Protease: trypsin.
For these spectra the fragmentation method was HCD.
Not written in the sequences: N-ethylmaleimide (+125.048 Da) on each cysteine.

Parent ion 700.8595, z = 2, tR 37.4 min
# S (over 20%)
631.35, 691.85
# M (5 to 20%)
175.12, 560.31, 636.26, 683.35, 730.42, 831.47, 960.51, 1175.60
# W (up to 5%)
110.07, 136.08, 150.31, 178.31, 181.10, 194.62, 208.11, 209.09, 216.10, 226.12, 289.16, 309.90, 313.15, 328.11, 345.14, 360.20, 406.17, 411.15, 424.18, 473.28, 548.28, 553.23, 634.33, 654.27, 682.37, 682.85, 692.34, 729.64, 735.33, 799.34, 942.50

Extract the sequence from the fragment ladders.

In neutral form, the 2+ precursor at m/z 700.8595 has a mass of 1399.704 Da.

y fragments, read from the C-terminus, starting with one water and one proton (19.018):
y1 175.12: +156.10 = R
y2 289.16: +114.04 = N
y3 360.20: +71.04 = A
y4 473.28: +113.08 = L/I
y5 560.31: +87.03 = S
y6 631.35: +71.04 = A
y7 730.42: +99.07 = V
y8 831.47: +101.05 = T
y9 960.51: +129.04 = E
y11 1175.60: +215.09 = possibly N + T, or Q + S
Delta (MH+ - last y): 225.11 = possibly P + Q

Reading from the N-terminal end, the b series starts at a proton (1.007):
b2 226.12: +225.11 = possibly P + Q
b3 313.15: +87.03 = S

Joining the ladders at b 313.15 and y 960.51: 128.06 = Q

Putting the steps together: <gap 225.11>SQETVASLANR. This is not a full sequence. Each L may be isoleucine.

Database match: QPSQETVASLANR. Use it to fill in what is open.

- QP: calculated 225.111, observed 225.11
The peptide's calculated mass is 1399.706 Da.

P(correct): 99%
What each peak is: {"175.12": "y1", "289.16": "y2", "360.20": "y3", "473.28": "y4", "560.31": "y5", "631.35": "y6", "730.42": "y7", "831.47": "y8", "960.51": "y9", "1175.60": "y11", "226.12": "b2", "313.15": "b3", "942.50": "y9-H2O", "208.11": "b2-H2O", "209.09": "b2-NH3", "424.18": "b4-NH3", "553.23": "b5-NH3", "654.27": "b6-NH3", "691.85": "p-H2O(2+)", "692.34": "p-NH3(2+)", "216.10": "SQ internal", "345.14": "SQE internal"}